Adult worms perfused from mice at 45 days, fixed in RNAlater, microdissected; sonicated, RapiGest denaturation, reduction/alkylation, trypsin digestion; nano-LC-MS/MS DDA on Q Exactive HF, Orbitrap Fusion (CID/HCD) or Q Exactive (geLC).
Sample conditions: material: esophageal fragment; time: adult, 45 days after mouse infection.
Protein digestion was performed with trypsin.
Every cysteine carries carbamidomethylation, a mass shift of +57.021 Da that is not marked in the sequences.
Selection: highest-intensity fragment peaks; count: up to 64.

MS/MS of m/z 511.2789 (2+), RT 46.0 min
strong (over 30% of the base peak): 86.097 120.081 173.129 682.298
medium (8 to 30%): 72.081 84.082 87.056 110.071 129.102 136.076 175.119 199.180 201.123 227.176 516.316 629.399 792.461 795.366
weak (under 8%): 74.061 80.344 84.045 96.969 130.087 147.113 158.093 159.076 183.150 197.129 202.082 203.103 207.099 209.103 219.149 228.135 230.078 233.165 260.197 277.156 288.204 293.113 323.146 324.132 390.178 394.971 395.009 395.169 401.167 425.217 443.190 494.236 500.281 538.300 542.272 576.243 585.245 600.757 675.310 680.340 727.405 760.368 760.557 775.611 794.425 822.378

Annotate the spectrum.
y1 +R (175.119), y4 +YSC (585.245), y5 +P (682.298), b2 +LL (227.176), y1-NH3 (158.093), a2 (199.180), immonium L/I (86.097), immonium Y (136.076)

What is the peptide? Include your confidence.
LLIPYSCR
Probability correct: 90%
Other possibilities: none found

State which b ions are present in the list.
b2.

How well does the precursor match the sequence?
Calculated m/z 511.2786 implies an error of +0.6 ppm.

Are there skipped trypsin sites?
The peptide contains none.